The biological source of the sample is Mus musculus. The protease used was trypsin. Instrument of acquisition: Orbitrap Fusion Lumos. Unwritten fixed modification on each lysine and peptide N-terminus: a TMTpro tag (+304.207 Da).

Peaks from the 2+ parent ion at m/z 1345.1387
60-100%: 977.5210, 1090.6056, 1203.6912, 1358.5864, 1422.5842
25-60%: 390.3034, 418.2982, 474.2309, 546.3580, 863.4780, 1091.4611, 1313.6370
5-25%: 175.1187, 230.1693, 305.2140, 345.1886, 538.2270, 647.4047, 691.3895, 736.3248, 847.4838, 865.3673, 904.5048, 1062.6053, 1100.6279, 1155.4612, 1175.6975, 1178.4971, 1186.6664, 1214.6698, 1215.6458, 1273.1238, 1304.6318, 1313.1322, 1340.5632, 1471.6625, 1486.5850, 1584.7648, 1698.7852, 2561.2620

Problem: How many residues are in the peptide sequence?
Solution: Residue count: 20.

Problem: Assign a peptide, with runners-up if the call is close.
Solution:
#1 LQTTDNLLPM[Oxidation]SPEEFDEM[Oxidation]SR, probability 0.99

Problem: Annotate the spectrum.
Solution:
175.1187  y1
305.2140  cleaved tag
345.1886  y3-CH4SO
390.3034  a1
418.2982  b1
474.2309  y4-CH4SO
538.2270  y4
546.3580  b2
647.4047  b3
736.3248  y6-CH4SO
863.4780  b5
865.3673  y7-CH4SO
977.5210  b6
1062.6053  a7
1090.6056  b7
1091.4611  y9-CH4SO
1155.4612  y9
1175.6975  a8
1178.4971  y10-CH4SO
1186.6664  b8-NH3
1203.6912  b8
1313.1322  prec-CH4SO²⁺
1422.5842  y12-CH4SO
1486.5850  y12

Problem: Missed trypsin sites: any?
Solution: No, none.

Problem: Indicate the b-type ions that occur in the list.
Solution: b1, b2, b3, b5, b6, b7 and b8.

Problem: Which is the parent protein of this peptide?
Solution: Signal transducer and activator of transcription 1 (Stat1, P42225), residues 717 to 736.